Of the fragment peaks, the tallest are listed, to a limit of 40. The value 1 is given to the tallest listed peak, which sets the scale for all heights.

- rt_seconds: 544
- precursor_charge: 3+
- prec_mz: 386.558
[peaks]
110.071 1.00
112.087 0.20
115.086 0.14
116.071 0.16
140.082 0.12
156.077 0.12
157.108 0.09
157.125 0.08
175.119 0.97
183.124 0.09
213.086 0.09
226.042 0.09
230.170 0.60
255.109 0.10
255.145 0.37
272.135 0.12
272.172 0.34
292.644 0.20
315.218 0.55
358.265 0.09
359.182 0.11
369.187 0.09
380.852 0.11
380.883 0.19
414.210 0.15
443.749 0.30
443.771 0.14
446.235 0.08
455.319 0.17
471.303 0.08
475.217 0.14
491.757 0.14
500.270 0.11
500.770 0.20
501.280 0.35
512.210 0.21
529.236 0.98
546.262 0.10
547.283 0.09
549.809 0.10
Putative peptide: RDAADK(+229.16)PR
Chance of being right: 0.99
Calculated monoisotopic mass: 1156.6516 Da
Share of listed intensity explained: 62%
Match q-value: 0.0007
Protein match: Chromobox protein homolog 3 (Cbx3, P23198)
Protein positions: 108-115
Taxon: Mus musculus
Precursor neutral mass: 1156.652 Da
Residues whose order the peaks leave open: none
Interpreted peaks:
- b5, 529.236
- y1, 175.119
- tag ion, 230.170
- y3++, 315.218
- y2-NH3, 255.145
- y7++, 501.280
- y2, 272.172
- b6++, 443.749
- b5-NH3, 512.210
- imm R-NH3, 112.087
- prec-NH3+++, 380.883
- int(K(+229.16)P), 455.319
- b4, 414.210
- y6++, 443.771
- b2, 272.135
- b2-NH3, 255.109
- y1-H2O, 157.108

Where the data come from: The biological material was derived from Mus musculus. Sample conditions: strain: C57BL/6N; sex: male and female mixed in TMT set. Protease for the digest: trypsin. The instrument in this experiment was Orbitrap Exploris 240; ions were fragmented by HCD.